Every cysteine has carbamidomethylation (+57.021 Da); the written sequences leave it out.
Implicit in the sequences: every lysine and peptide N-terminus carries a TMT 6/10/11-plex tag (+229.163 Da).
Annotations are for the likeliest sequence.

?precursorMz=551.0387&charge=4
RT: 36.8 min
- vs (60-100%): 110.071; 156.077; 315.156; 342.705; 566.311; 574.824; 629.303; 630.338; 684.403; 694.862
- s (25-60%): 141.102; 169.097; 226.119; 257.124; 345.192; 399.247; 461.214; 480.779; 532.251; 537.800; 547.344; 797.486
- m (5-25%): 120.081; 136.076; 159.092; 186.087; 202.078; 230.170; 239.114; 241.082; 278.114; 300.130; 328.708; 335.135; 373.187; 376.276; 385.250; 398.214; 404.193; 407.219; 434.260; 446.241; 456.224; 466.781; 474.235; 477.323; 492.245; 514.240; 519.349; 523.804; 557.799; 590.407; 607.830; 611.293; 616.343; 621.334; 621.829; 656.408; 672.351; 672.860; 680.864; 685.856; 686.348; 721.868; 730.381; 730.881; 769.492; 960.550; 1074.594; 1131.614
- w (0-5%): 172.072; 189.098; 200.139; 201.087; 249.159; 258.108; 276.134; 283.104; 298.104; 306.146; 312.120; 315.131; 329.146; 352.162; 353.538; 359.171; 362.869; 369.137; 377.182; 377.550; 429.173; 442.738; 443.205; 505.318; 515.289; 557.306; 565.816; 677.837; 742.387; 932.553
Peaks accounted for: y1 (156.08) | y2 (257.12) | y3 (404.19) | y4 (461.21) | y5 (532.25) | y6 (629.30) | y6^2+ (315.16) | y7 (742.39) | y8^2+ (407.22) | b2 (434.26) | b3 (547.34) | b4 (684.40) | b4^2+ (342.71) | b5 (797.49) | b5^2+ (399.25) | b6 (960.55) | b6^2+ (480.78) | b7 (1074.59) | b7^2+ (537.80) | b8 (1131.61) | b8^2+ (566.31) | b9^2+ (630.34) | b10^2+ (694.86) | b11^2+ (730.38) | y2-H2O (239.11) | y4-H2O (443.21) | y5-H2O (514.24) | y6-H2O (611.29) | y8-H2O^2+ (398.21) | b8-H2O^2+ (557.31) | b8-NH3^2+ (557.80) | b9-H2O^2+ (621.33) | b9-NH3^2+ (621.83) | b10-H2O^2+ (685.86) | b10-NH3^2+ (686.35) | b11-NH3^2+ (721.87) | a3 (519.35) | a4 (656.41) | a5 (769.49) | a6 (932.55) | int PA-CO (141.10) | int PA (169.10) | int NG (172.07) | int GQ (186.09) | int EA (201.09) | int PAG (226.12) | int QE (258.11) | int AGF (276.13) | int YN (278.11) | int NGQ (300.13) | int GFT (306.15) | int GQE (315.13) | int QEA (329.15) | int YNG (335.14) | int PAGF (373.19) | int AGFT (377.18) | int NGQE (429.17) | int PAGFT (474.24) | imm H (110.07) | imm F (120.08) | imm Y (136.08) | cleaved tag (230.17) | b11^2+ isotope (730.88)
Sequence: GFLHLYNGQEAIPAGFTH - 0.99
PTMs: only the fixed ones
Intensity explained: 82%
Observed mass: 2200.126 Da
Specificity: one end was not made by the enzyme

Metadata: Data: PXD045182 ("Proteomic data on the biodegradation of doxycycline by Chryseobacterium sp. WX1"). The sample analysed here came from Chryseobacterium sp. P567. Sample details: strain: WX1; material: cells; time: 24 h; medium: doxycycline degradation medium. Cleaved with trypsin. Note that the data were acquired on Orbitrap Exploris 480 with HCD fragmentation.